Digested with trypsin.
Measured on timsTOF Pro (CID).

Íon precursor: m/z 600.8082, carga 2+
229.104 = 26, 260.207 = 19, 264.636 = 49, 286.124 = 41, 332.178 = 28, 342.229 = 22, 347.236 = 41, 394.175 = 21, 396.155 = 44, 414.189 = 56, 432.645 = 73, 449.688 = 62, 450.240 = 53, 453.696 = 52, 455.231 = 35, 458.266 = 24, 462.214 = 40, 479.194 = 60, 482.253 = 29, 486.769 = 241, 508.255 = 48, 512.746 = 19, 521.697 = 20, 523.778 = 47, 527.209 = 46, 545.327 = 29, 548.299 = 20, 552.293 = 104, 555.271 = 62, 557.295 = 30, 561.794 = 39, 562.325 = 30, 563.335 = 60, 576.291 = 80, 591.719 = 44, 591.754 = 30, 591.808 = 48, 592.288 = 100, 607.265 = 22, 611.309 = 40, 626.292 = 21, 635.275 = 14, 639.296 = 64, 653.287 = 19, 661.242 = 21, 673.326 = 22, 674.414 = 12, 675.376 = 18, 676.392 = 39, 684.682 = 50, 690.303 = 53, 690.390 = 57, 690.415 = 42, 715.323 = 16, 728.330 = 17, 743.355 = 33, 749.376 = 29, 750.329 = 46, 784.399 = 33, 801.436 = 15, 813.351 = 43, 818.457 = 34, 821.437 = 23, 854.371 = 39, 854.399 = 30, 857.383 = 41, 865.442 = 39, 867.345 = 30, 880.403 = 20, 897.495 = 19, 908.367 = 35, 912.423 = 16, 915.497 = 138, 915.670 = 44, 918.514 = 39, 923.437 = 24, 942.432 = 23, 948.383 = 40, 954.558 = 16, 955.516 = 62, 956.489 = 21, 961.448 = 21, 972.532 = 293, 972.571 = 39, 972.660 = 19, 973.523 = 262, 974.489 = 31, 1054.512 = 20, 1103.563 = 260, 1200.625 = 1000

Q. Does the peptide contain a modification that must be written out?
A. None to report.

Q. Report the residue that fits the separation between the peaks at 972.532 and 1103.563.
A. Measured gap 131.031 versus residue mass 131.040: a match to methionine (M).

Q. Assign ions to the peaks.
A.
347.236: y3 +SLK
562.325: y5 +QS
690.390: y6 +Q
818.457: y7 +Q
915.497: y8 +P
972.532: y9 +G
486.769: y9^2
1103.563: y10 +M
552.293: y10^2
229.104: b2 +PM
286.124: b3 +G
639.296: b6 +PQQ
854.399: b8 +QS
1054.512: b10 +SL
897.495: y8-H2O
750.329: b7-NH3
591.808: precursor-H2O^2

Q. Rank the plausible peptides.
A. PMGPQQQSSLK
Estimated confidence: high, 99%
Could also be: -